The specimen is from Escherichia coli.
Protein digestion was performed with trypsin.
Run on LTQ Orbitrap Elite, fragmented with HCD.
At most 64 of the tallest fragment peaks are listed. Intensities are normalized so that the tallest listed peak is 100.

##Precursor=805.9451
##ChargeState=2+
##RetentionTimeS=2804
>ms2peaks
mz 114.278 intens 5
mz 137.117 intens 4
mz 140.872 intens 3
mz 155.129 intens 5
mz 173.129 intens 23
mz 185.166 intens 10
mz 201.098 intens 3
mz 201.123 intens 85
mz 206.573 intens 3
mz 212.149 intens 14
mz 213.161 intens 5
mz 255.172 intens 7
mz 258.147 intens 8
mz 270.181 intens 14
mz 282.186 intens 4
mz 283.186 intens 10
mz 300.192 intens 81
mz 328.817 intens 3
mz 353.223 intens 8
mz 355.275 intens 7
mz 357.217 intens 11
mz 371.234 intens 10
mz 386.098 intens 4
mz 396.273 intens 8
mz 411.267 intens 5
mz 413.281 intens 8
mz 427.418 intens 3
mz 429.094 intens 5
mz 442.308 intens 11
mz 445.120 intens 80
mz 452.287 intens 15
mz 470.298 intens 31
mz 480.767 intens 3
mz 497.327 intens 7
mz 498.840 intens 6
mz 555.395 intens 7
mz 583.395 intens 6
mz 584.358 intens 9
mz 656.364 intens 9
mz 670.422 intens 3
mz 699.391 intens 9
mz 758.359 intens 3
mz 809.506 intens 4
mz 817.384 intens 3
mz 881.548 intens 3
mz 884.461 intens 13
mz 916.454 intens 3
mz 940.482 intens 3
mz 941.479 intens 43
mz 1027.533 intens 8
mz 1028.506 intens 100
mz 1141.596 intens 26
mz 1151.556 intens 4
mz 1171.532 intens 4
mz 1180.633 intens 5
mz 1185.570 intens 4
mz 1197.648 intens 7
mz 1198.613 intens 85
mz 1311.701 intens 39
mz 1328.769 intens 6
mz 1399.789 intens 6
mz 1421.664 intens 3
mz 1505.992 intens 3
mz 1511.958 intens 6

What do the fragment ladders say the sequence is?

The precursor is at m/z 805.9451, its charge is 2+, and its neutral mass is 1609.876 Da.

Take water plus a proton (19.018) as the start and read the y series from the C-terminus:
y1 155.129: +136.111 = K(+8.01)
y2 212.149: +57.020 = G
y3 283.186: +71.037 = A
y4 396.273: +113.087 = L/I
y5 497.327: +101.054 = T
y6 584.358: +87.031 = S
y? 884.461: +300.103 = a gap consistent with H + Y, or N + W
y? 941.479: +57.018 = G
y? 1028.506: +87.027 = S
y? 1141.596: +113.090 = L/I
y? 1198.613: +57.017 = G
y? 1311.701: +113.088 = L/I
Spacing between the final y ion and MH+: 299.18 = a gap consistent with L/I + W

b ions, from the N-terminus, starting at a proton (1.007):
b2 201.123: +200.116 = a gap consistent with L/I + S, or T + V
b3 300.192: +99.069 = V
b4 413.281: +113.089 = L/I
b5 470.298: +57.017 = G
b7 670.422: +200.124 = a gap consistent with L/I + S, or T + V
b? 1027.533: +357.111 = a gap of unknown composition

These singly charged ions give only part of the sequence: [200.116]VLGLSG[300.103]STLAGK(+8). Leu and Ile weigh the same, so both are written L.

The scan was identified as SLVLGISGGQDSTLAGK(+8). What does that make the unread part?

SL accounts for the 200.116 gap (calc. 200.116).
GQD accounts for the 300.103 gap (calc. 300.107).
Whole peptide: calculated 1609.877 Da, measured 1609.876.

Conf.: firm
Identified fragments: 155.129 (y_1), 212.149 (y_2), 283.186 (y_3), 396.273 (y_4), 497.327 (y_5), 584.358 (y_6), 884.461 (y_9), 941.479 (y_10), 1028.506 (y_11), 1141.596 (y_12), 1198.613 (y_13), 1311.701 (y_14), 656.364 (y_14++), 201.123 (b_2), 300.192 (b_3), 413.281 (b_4), 470.298 (b_5), 670.422 (b_7), 1027.533 (b_11), 137.117 (y_1-H2O), 282.186 (b_3-H2O), 452.287 (b_5-H2O), 173.129 (a_2), 185.166 (internal LV-CO), 213.161 (internal LV), 258.147 (internal GIS), 270.181 (internal VLG)